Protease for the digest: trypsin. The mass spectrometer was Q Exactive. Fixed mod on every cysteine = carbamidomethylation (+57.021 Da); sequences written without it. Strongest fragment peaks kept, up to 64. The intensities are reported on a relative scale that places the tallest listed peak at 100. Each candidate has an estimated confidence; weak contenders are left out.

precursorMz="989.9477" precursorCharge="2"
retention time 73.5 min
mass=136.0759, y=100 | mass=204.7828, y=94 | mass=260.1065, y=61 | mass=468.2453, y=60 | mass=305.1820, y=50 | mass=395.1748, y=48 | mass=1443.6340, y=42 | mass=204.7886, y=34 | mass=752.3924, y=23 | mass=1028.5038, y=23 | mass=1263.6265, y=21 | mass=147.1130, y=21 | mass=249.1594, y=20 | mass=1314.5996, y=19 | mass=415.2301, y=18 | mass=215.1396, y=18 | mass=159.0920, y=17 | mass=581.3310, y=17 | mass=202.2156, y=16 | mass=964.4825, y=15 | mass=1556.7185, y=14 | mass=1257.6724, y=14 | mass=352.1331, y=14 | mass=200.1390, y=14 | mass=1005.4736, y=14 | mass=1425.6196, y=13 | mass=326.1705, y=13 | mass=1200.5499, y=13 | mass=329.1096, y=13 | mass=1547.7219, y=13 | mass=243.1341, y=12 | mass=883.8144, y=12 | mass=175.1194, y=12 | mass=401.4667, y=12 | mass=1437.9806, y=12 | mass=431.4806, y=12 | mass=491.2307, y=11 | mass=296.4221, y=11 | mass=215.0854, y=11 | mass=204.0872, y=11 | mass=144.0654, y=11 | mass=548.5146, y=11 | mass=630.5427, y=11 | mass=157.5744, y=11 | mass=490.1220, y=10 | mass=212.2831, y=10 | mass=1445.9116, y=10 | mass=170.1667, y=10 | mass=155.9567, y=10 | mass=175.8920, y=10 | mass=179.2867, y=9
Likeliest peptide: AGMYLENGDFEGNLYGTK
Posterior probability: 99%
Mods: none; Elemental formula: C87H127N21O30S; Calculated mass: 1977.8778 Da; Mass error: +1.5 ppm; Explained intensity: 46%; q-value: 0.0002; Measured neutral mass: 1977.881 Da
Annotation:
mass=136.0759, y=100, label=immonium Y | mass=204.7828, y=94, label=none | mass=260.1065, y=61, label=b3 | mass=468.2453, y=60, label=y4 | mass=305.1820, y=50, label=y3 | mass=395.1748, y=48, label=none | mass=1443.6340, y=42, label=y13 | mass=204.7886, y=34, label=none | mass=752.3924, y=23, label=y7 | mass=1028.5038, y=23, label=y9 | mass=1263.6265, y=21, label=none | mass=147.1130, y=21, label=y1 | mass=249.1594, y=20, label=none | mass=1314.5996, y=19, label=y12 | mass=415.2301, y=18, label=none | mass=215.1396, y=18, label=int LE-CO | mass=159.0920, y=17, label=none | mass=581.3310, y=17, label=y5 | mass=202.2156, y=16, label=none | mass=964.4825, y=15, label=none | mass=1556.7185, y=14, label=y14 | mass=1257.6724, y=14, label=none | mass=352.1331, y=14, label=int GMY | mass=200.1390, y=14, label=none | mass=1005.4736, y=14, label=none | mass=1425.6196, y=13, label=y13-H2O | mass=326.1705, y=13, label=none | mass=1200.5499, y=13, label=y11 | mass=329.1096, y=13, label=none | mass=1547.7219, y=13, label=none | mass=243.1341, y=12, label=int LE | mass=883.8144, y=12, label=none | mass=175.1194, y=12, label=none | mass=401.4667, y=12, label=none | mass=1437.9806, y=12, label=none | mass=431.4806, y=12, label=none | mass=491.2307, y=11, label=none | mass=296.4221, y=11, label=none | mass=215.0854, y=11, label=none | mass=204.0872, y=11, label=none | mass=144.0654, y=11, label=none | mass=548.5146, y=11, label=none | mass=630.5427, y=11, label=none | mass=157.5744, y=11, label=none | mass=490.1220, y=10, label=none | mass=212.2831, y=10, label=none | mass=1445.9116, y=10, label=none | mass=170.1667, y=10, label=none | mass=155.9567, y=10, label=none | mass=175.8920, y=10, label=none | mass=179.2867, y=9, label=none